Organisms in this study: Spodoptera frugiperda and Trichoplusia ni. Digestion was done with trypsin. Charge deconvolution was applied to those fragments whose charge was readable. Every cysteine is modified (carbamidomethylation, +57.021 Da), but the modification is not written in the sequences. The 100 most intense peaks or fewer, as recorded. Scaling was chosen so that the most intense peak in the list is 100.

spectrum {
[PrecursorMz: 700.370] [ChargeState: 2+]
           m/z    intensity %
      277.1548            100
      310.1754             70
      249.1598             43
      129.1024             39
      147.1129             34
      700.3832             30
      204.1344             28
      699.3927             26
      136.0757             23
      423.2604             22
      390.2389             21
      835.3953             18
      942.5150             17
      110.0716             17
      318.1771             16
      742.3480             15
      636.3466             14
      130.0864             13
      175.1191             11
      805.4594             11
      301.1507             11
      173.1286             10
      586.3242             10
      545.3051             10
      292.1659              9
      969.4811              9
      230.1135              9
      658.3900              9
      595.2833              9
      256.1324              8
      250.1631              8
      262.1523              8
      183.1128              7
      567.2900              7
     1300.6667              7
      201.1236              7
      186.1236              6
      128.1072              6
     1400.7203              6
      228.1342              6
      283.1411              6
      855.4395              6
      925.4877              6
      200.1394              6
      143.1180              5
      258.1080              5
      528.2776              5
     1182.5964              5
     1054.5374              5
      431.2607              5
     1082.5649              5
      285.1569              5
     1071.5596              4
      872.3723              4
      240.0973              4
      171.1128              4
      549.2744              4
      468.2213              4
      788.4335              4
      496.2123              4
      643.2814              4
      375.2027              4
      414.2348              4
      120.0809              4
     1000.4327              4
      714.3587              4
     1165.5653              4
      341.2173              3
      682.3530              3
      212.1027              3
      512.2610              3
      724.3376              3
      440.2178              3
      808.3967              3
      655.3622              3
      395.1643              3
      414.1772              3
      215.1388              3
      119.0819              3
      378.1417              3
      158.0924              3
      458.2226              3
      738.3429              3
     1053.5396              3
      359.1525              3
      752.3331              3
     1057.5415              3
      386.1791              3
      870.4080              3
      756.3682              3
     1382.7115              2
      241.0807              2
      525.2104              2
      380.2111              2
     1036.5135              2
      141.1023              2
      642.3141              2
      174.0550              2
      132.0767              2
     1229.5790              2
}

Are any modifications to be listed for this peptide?
Negative.

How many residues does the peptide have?
The peptide has 12 residues.

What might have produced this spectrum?
- VTQEHFINLNGK - 99%

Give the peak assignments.
110.0716 is immonium H; 120.0809 is immonium F; 129.1024 is y(1)-H2O; 130.0864 is y(1)-NH3; 147.1129 is y(1); 173.1286 is a(2); 183.1128 is b(2)-H2O; 186.1236 is y(2)-H2O; 201.1236 is b(2); 204.1344 is y(2); 285.1569 is LNG internal; 301.1507 is y(3)-NH3; 318.1771 is y(3); 341.2173 is INL internal; 375.2027 is FIN internal; 414.1772 is EHF internal; 414.2348 is y(4)-NH3; 431.2607 is y(4); 440.2178 is b(4)-H2O; 458.2226 is b(4); 496.2123 is TQEH internal; 512.2610 is HFIN internal; 528.2776 is y(5)-NH3; 545.3051 is y(5); 567.2900 is a(5); 595.2833 is b(5); 658.3900 is y(6); 714.3587 is a(6); 724.3376 is b(6)-H2O; 742.3480 is b(6); 788.4335 is y(7)-NH3; 805.4594 is y(7); 855.4395 is b(7); 925.4877 is y(8)-NH3; 942.5150 is y(8); 969.4811 is b(8); 1053.5396 is y(9)-H2O; 1054.5374 is y(9)-NH3; 1071.5596 is y(9); 1082.5649 is b(9); 1182.5964 is y(10)-NH3; 1300.6667 is y(11)